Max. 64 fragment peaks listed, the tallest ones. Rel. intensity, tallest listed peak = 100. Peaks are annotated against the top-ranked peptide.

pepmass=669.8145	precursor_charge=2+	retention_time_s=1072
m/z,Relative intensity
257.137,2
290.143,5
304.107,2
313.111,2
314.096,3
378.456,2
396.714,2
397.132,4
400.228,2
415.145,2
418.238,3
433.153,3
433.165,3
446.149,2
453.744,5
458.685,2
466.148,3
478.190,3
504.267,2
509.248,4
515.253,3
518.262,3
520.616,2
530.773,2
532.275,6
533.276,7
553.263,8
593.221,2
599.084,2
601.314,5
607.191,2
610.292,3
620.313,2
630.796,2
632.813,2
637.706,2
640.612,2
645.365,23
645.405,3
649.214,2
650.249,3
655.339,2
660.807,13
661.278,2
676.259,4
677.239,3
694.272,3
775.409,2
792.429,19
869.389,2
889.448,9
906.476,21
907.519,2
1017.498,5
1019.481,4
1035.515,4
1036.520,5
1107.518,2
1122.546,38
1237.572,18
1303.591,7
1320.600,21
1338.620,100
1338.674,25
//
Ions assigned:
- y2+, 290.143
- b3+, 304.107
- y6++, 396.714
- y3-H2O+, 400.228
- b4-H2O+, 415.145
- y3+, 418.238
- b4+, 433.153
- DSEN internal, 446.149
- y7++, 453.744
- SENF internal, 478.190
- y8-H2O++, 509.248
- y4-NH3+, 515.253
- y8++, 518.262
- y4+, 532.275
- y9-NH3++, 553.263
- y10-H2O++, 610.292
- y5+, 645.365
- prec-H2O++, 660.807
- b6-H2O+, 676.259
- b6-NH3+, 677.239
- b6+, 694.272
- y6-NH3+, 775.409
- y6+, 792.429
- y7-NH3+, 889.448
- y7+, 906.476
- y8-H2O+, 1017.498
- y8+, 1035.515
- y8+ M+1, 1036.520
- y9+, 1122.546
- y10+, 1237.572
- prec+, 1338.620
ID: TDSENFLNKDR (prob. 99%)
Mods: none | Mass error: -5.0 ppm | Matched intensity: 71% | Backbone bonds with an ion: 9 of 10 | Protein: Complement component c3b, tandem duplicate 2 (LOC116065646, A0A8C9XMR8) | Precursor neutral mass: 1337.614 Da | Order not fixed by the main ion series: D10-R11

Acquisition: Proteins were proteolysed with trypsin. The spectra were recorded on timsTOF Pro.